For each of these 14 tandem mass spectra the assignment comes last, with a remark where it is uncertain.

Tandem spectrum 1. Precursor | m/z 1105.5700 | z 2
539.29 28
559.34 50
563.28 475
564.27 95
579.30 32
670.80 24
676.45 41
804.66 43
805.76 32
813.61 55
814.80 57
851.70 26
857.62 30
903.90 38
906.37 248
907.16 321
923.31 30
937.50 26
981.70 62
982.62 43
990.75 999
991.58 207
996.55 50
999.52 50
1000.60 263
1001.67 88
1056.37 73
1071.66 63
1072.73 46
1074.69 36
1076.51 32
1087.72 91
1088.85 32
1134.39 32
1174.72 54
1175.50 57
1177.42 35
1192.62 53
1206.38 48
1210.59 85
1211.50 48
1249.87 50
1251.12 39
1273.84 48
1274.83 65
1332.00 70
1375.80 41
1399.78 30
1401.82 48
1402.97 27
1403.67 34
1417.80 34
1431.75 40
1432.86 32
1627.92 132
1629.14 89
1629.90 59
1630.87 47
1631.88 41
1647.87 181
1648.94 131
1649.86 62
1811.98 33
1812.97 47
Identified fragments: y(5) at 563.28, y(6) at 676.45, y(9) at 1000.60, y(10) at 1071.66, y(12) at 1273.84, y(14) at 1401.82, y(16) at 1627.92, y(18) at 1811.98, y(18)²⁺ at 906.37, y(20)²⁺ at 990.75, b(10) at 937.50, b(13) at 1210.59, b(17) at 1647.87, b(13)-H2O at 1192.62, y(5) M+1 at 564.27, y(9) M+1 at 1001.67, y(10) M+1 at 1072.73, b(13) M+1 at 1211.50, y(14) M+1 at 1402.97, b(17) M+1 at 1648.94
Putative peptide: ETPAPSPEGATTAPVQIPPSPR(+10.01) (confidence 99%)
Intensity explained: 56%
Bonds covered: 9 of 21

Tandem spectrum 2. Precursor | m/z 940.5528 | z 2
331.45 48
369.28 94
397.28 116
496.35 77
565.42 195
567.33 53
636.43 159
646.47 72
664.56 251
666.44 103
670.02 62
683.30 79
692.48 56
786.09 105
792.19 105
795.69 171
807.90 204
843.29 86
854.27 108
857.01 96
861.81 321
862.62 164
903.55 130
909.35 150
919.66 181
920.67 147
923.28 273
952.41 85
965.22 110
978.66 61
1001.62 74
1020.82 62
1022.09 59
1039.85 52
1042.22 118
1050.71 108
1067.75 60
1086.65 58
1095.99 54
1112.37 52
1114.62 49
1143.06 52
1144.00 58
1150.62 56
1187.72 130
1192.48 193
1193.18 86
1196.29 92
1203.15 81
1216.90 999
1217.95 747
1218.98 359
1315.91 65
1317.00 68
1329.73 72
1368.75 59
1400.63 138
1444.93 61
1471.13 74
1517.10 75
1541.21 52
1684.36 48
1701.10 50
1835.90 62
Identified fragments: y(9) at 919.66, y(10) at 1020.82, y(12) at 1216.90, y(13) at 1315.91, y(14) at 1444.93, b(6) at 565.42, b(7) at 664.56, b(7)-H2O at 646.47, a(7) at 636.43, y(12) M+1 at 1217.95, y(13) M+1 at 1317.00
Putative peptide: VPAPAEVPVTPPTLVSGLK(+8.01) (confidence 65%)

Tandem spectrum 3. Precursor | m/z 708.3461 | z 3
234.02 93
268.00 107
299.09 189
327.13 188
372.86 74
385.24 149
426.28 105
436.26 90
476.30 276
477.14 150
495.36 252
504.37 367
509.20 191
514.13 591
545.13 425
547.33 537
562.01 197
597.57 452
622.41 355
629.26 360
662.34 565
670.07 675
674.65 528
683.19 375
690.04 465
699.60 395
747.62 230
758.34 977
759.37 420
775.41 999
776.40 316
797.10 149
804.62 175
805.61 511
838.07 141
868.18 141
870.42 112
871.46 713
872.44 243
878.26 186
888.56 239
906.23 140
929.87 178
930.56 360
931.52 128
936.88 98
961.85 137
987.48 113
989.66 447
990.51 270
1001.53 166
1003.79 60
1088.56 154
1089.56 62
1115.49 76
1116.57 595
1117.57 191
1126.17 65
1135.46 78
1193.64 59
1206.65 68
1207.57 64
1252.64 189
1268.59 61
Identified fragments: y(3) at 385.24, y(4) at 514.13, y(5) at 629.26, y(6) at 758.34, y(7) at 871.46, y(7)²⁺ at 436.26, y(9)²⁺ at 562.01, y(10) at 1193.64, y(10)²⁺ at 597.57, y(14)²⁺ at 804.62, y(17)³⁺ at 670.07, b(8) at 930.56, b(9) at 1001.53, b(10) at 1116.57, b(11) at 1252.64, b(12)²⁺ at 683.19, b(14)²⁺ at 805.61, y(13)³⁺ or y(8)²⁺ at 504.37, y(6) M+1 at 759.37, y(7) M+1 at 872.44, b(8) M+1 at 931.52, b(10) M+1 at 1117.57
Putative peptide: DAYR(+10.01)PTTDADK(+8.01)IEDEVTR(+10.01) (confidence 99%)
Intensity explained: 46%
Bonds covered: 10 of 17

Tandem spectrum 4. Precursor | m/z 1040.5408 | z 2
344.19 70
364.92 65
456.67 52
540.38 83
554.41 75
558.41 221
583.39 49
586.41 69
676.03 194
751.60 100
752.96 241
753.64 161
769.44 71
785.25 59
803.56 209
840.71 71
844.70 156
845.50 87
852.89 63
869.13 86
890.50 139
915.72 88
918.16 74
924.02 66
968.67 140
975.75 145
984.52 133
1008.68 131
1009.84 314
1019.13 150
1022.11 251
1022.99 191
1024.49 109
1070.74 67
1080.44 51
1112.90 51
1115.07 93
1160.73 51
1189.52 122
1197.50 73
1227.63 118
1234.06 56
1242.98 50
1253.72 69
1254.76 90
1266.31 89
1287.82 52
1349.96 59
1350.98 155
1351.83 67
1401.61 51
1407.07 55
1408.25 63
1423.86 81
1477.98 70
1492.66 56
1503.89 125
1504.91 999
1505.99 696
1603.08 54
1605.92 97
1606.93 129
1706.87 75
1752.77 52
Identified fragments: y(5) at 586.41, y(8) at 968.67, y(11) at 1253.72, y(12) at 1350.98, y(12)²⁺ at 676.03, y(14) at 1504.91, y(14)²⁺ at 752.96, y(15) at 1605.92, y(15)²⁺ at 803.56, y(16) at 1706.87, b(11) at 1112.90, b(5)-H2O at 558.41, y(12) M+1 at 1351.83, y(14) M+1 at 1505.99
Putative peptide: LPYTTPGPPSTPWVSNVTR(+10.01) (confidence 90%)
Intensity explained: 41%
Bonds covered: 7 of 18

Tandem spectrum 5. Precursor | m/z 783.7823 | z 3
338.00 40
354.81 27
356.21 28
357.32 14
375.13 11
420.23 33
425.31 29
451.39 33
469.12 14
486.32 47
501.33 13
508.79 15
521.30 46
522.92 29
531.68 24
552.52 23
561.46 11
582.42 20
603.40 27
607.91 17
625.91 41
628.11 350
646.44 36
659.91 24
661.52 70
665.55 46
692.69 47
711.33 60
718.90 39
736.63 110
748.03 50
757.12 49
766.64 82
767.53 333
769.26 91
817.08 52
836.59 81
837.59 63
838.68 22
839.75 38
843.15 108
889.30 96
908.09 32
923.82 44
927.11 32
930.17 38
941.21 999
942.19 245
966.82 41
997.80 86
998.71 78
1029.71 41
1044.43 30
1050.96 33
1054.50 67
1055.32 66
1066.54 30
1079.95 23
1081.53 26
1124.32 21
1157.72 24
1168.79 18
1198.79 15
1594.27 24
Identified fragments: y(14)²⁺ at 843.15, y(16)²⁺ at 941.21, y(16)³⁺ at 628.11, y(17)²⁺ at 997.80, b(3) at 356.21, b(12)²⁺ at 692.69, b(13)²⁺ at 757.12, b(4)-H2O at 451.39
Putative peptide: ELLLPVLIK(+8.01)DQLEPPEIDMK(+8.01) (confidence 70%)

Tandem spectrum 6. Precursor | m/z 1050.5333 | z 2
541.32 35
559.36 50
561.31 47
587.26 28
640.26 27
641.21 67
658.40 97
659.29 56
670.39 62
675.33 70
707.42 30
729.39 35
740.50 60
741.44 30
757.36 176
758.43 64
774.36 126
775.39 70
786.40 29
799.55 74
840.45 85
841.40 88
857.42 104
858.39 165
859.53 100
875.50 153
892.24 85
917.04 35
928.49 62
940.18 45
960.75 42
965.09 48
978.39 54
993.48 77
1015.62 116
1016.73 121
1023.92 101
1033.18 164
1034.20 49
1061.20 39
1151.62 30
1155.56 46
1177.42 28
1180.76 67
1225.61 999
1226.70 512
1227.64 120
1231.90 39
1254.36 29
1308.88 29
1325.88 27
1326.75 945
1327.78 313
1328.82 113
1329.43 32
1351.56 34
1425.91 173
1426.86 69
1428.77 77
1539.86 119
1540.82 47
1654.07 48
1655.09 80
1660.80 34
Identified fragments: y(5) at 541.32, y(6) at 670.39, y(7) at 799.55, y(8) at 928.49, y(9) at 1015.62, y(11) at 1225.61, y(12) at 1326.75, y(13) at 1425.91, y(14) at 1539.86, y(15) at 1654.07, b(5) at 561.31, b(6) at 675.33, b(7) at 774.36, b(8) at 875.50, y(12)-H2O at 1308.88, y(16)-H2O²⁺ at 892.24, b(6)-NH3 at 658.40, b(7)-NH3 at 757.36, b(8)-H2O at 857.42, b(8)-NH3 at 858.39, b(11)-NH3 at 1155.56, b(7)-NH3 M+1 at 758.43, b(7) M+1 at 775.39, b(8)-NH3 M+1 at 859.53, y(11) M+1 at 1226.70, y(12) M+1 at 1327.78, y(13) M+1 at 1426.86, y(14) M+1 at 1540.82
Putative peptide: VAEFNNVTPLSEEEVTSVK(+8.01) (confidence 99%)
Intensity explained: 70%
Bonds covered: 10 of 18

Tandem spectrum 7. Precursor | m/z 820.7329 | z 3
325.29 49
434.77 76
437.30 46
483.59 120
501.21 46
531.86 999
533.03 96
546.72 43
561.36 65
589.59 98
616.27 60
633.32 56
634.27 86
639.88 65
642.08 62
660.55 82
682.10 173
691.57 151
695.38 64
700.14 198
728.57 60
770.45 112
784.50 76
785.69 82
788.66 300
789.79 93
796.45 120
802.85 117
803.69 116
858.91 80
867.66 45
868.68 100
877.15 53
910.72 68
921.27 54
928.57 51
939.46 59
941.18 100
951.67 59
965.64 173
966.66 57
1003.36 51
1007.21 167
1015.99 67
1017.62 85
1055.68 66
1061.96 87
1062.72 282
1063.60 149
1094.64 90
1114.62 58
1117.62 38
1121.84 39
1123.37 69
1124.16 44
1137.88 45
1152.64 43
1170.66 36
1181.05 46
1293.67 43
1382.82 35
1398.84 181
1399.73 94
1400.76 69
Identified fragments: y(8) at 868.68, y(9) at 965.64, y(9)²⁺ at 483.59, y(10) at 1062.72, y(10)²⁺ at 531.86, y(11)²⁺ at 589.59, y(12)²⁺ at 639.88, b(9) at 939.46, b(14) at 1398.84, b(14)²⁺ at 700.14, b(21)²⁺ at 1017.62, b(11)-NH3 at 1094.64, y(9) M+1 at 966.66, y(10) M+1 at 1063.60, b(14) M+1 at 1399.73
Putative peptide: DLSDTDK(+8.01)VGDGATDPPPSSAVELR(+10.01) (confidence 90%)
Intensity explained: 42%
Bonds covered: 7 of 23

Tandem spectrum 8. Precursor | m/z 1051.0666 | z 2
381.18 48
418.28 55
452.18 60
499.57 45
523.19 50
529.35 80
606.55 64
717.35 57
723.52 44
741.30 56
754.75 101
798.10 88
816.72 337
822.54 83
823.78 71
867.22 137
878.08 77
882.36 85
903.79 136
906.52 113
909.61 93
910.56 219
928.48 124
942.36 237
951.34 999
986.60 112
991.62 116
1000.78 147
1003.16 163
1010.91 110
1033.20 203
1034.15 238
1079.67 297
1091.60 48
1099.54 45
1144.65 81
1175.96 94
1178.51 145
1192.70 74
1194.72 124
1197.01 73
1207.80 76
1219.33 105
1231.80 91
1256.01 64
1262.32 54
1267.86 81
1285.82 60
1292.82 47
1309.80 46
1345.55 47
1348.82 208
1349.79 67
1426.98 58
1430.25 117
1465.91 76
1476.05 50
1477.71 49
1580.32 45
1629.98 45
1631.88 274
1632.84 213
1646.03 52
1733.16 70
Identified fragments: y(5) at 523.19, y(8) at 822.54, y(11) at 1079.67, y(14) at 1348.82, y(17) at 1631.88, y(17)²⁺ at 816.72, y(18) at 1733.16, y(18)²⁺ at 867.22, y(20)²⁺ at 951.34, y(21)²⁺ at 986.60, b(16) at 1465.91, y(4)-H2O at 418.28, y(10)-NH3 at 991.62, y(20)-H2O²⁺ at 942.36, b(5)-H2O at 452.18, y(9) or b(10) at 909.61, y(14) M+1 at 1349.79, y(17) M+1 at 1632.84
Putative peptide: EAPATPSVGVIAVSGEISPSPK(+8.01) (confidence 95%)
Intensity explained: 46%
Bonds covered: 9 of 21

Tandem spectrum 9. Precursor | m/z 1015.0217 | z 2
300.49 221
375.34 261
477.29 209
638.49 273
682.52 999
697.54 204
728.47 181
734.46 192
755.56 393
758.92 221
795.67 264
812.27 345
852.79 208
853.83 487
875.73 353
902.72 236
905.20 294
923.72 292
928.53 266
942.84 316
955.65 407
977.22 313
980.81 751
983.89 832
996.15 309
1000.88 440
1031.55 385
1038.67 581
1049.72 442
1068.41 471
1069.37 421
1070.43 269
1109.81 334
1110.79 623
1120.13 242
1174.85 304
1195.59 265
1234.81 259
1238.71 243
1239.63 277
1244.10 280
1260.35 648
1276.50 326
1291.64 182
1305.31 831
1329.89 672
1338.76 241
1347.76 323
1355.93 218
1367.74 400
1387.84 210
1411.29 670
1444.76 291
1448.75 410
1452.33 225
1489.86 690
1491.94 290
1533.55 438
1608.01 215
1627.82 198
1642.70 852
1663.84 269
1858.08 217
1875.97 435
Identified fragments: y(5) at 682.52, y(6) at 795.67, y(7) at 923.72, y(8) at 980.81, y(9) at 1109.81, y(10) at 1238.71, y(11) at 1367.74, y(13) at 1642.70, b(9) at 1049.72, b(11) at 1234.81, b(12) at 1347.76, b(13) at 1533.55, b(9)-H2O at 1031.55, b(16)-NH3 at 1858.08
Putative peptide: VSSIFQEEEGQIWELVK(+8.01) (confidence 99%)
Intensity explained: 26%
Bonds covered: 9 of 16

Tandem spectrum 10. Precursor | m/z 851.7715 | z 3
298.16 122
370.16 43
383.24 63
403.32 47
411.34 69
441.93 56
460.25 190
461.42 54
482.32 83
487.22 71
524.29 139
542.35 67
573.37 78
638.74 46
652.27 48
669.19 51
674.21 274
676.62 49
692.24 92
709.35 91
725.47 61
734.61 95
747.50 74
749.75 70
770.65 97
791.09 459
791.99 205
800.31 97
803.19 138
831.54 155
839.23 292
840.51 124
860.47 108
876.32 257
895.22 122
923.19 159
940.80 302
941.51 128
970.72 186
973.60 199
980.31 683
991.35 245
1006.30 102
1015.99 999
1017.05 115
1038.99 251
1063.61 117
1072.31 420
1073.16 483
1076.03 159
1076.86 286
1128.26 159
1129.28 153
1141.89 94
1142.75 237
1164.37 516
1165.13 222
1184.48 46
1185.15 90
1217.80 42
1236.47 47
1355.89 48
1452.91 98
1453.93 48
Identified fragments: y(3) at 403.32, y(4) at 460.25, y(5) at 573.37, y(6) at 674.21, y(7) at 803.19, y(8) at 860.47, y(9) at 973.60, y(9)²⁺ at 487.22, y(17)²⁺ at 923.19, y(18)²⁺ at 980.31, y(20)²⁺ at 1072.31, y(22)²⁺ at 1164.37, b(3) at 298.16, b(4) at 411.34, b(5) at 524.29, b(7) at 709.35, b(14) at 1452.91, b(15)²⁺ at 791.09, b(17)²⁺ at 876.32, b(18)²⁺ at 940.80, b(19)²⁺ at 991.35, b(21)²⁺ at 1076.03, b(22)²⁺ at 1141.89, b(23)²⁺ at 1185.15, y(14)-H2O²⁺ at 747.50, a(4) at 383.24, b(20)-NH3²⁺ or b(20)-H2O²⁺ at 1038.99, y(4) M+1 at 461.42, b(14) M+1 at 1453.93
Putative peptide: LIALLANGEFHSGEQLGETLGMSR(+10.01) (confidence 99%)
Intensity explained: 51%
Bonds covered: 16 of 23

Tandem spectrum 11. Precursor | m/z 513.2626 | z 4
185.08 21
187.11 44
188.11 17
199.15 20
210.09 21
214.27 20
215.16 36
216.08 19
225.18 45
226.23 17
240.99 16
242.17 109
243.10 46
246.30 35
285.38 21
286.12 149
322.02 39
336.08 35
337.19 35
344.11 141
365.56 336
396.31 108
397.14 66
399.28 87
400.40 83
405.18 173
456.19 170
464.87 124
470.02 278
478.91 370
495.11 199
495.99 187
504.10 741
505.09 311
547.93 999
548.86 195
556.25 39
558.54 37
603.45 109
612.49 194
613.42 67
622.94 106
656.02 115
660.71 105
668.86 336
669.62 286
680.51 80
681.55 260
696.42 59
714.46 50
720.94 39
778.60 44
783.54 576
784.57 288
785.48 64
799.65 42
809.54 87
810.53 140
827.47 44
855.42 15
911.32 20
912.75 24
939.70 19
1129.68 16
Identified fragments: y(2) at 286.12, y(9)²⁺ at 547.93, y(9)³⁺ at 365.56, y(10)²⁺ at 612.49, y(11)²⁺ at 668.86, y(15)³⁺ at 622.94, b(2) at 185.08, b(3) at 322.02, b(6) at 714.46, b(7) at 827.47, b(8)²⁺ at 478.91, y(10)-H2O²⁺ at 603.45, b(6)-H2O at 696.42, b(7)-H2O at 809.54, b(7)-NH3 at 810.53, b(8)-H2O²⁺ at 470.02, y(16)³⁺ or y(11)-NH3²⁺ at 660.71
Putative peptide: ALHQYTLEPSEK(+8.01)PFDMK(+8.01) (confidence 99%)
Intensity explained: 40%
Bonds covered: 6 of 16

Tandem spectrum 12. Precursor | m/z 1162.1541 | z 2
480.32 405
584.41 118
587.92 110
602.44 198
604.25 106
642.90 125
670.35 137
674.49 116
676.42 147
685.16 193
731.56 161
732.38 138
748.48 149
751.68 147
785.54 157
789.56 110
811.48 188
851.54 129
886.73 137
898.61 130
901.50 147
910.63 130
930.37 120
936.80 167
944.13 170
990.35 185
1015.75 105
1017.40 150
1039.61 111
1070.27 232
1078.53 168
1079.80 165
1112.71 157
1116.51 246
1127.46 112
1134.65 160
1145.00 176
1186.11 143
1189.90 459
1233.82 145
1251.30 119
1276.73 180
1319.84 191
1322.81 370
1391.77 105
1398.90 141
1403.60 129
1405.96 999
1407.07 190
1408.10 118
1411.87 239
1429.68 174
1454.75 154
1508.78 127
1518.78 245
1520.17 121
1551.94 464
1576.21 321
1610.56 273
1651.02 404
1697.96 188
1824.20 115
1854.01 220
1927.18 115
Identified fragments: y(4) at 480.32, y(7) at 751.68, y(11) at 1189.90, y(13) at 1405.96, y(14) at 1518.78, y(15) at 1576.21, y(17) at 1824.20, y(21)²⁺ at 1112.71, b(7) at 748.48, b(11) at 1134.65, b(6)-NH3 at 584.41, b(7)-NH3 at 731.56, b(9)-NH3 at 901.50, b(11)-H2O at 1116.51, y(13) M+1 at 1407.07
Putative peptide: VSAQNTFGISEPLEVASIVIIK(+8.01) (confidence 90%)
Intensity explained: 33%
Bonds covered: 8 of 21

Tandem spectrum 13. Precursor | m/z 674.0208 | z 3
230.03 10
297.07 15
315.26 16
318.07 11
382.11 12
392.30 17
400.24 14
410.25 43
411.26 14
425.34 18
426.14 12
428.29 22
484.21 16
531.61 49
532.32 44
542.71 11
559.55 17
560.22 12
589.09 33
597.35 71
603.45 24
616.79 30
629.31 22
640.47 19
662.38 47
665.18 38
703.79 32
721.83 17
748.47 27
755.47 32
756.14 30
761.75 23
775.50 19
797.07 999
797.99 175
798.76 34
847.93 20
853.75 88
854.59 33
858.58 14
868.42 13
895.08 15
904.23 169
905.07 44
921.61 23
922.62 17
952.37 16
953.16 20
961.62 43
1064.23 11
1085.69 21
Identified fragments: y(8) at 921.61, y(11)²⁺ at 589.09, y(14)²⁺ at 748.47, y(15)²⁺ at 797.07, y(16)²⁺ at 853.75, y(17)²⁺ at 904.23, b(4) at 428.29, b(4)-H2O at 410.25, b(4)-H2O M+1 at 411.26, y(8) M+1 at 922.62
Putative peptide: VNTIPGFDGVVK(+8.01)DADEAVR(+10.01) (confidence 90%)
Intensity explained: 56%
Bonds covered: 6 of 18

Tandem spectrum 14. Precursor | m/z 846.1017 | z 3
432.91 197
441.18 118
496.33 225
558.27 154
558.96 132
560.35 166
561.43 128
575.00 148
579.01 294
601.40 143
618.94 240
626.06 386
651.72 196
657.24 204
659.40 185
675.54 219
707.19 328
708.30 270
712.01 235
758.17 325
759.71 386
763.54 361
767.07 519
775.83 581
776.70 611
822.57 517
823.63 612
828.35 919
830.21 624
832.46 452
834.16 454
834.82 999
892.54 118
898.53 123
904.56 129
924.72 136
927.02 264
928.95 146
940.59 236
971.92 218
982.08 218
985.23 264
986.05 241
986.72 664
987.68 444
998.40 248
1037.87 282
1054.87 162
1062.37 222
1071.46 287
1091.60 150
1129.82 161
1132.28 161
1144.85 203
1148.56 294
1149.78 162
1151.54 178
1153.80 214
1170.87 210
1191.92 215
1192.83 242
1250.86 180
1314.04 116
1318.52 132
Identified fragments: y(9) at 986.72, y(19)²⁺ at 1037.87, b(10)²⁺ at 560.35, b(13)²⁺ at 712.01, b(14)²⁺ at 775.83, b(18)²⁺ at 998.40, b(19)²⁺ at 1062.37, b(14)-H2O²⁺ at 767.07, a(10) at 1091.60, b(22)²⁺ or y(22)-H2O²⁺ at 1191.92, y(9) M+1 at 987.68
Putative peptide: K(+8.01)TPQGPPEIYSDTQFPSLQSTAK(+8.01) (confidence 35%)

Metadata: Derived from Mus musculus. The study asks which proteins lie close to the filamin-C (FLNc) Ig-like domains 18-21, including its unique insert, in contracting mouse myotubes, using quantitative BioID. SILAC-labelled C2 myotubes expressing BirA* alone, BirA*-FLNc d18-21 with biotin, or BirA*-FLNc d18-21 without biotin were mixed 1:1:1 before streptavidin pull-down. The sample: strain: C2; material: myotubes; treatment: electrical pulse stimulation 4 h; time: differentiation day 4; extract: streptavidin pull-down of biotinylated proteins; mixed conditions: BirA* control, BirA*-FLNc d18-21 with biotin, BirA*-FLNc d18-21 without biotin. Proteolysis: trypsin. The experiment used LTQ Orbitrap Elite as its mass spectrometer. Fragments were measured at unit resolution, so match them within 0.5 m/z.